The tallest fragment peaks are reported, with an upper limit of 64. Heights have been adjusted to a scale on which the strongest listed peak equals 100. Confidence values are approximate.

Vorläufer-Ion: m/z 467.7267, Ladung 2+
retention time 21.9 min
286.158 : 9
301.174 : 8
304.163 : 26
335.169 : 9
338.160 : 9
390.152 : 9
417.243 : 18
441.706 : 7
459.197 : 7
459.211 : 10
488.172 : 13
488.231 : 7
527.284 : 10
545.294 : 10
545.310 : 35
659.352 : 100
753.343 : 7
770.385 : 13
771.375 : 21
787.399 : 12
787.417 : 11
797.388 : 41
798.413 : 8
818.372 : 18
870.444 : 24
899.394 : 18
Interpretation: M(+15.99)QNQLER
Confidence: 99%
Modifications: oxidation on M1; Elemental formula: C36H63N13O14S; Monoisotopic mass: 933.4338 Da; Error: +5.4 ppm; Backbone bonds with an ion: 5 of 6; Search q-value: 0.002; Neutral mass: 933.439 Da; Cleavage: one end was not made by the enzyme; Order taken from the database: E6-R7
Labelled peaks:
- y2, 304.163
- y3, 417.243
- y4, 545.310
- y5, 659.352
- y6, 787.399
- b3, 390.152
- y2-H2O, 286.158
- y4-H2O, 527.284
- y6-NH3, 770.385
- parent-NH3^2, 459.211

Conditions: Digest: trypsin. Spectrometer: timsTOF HT.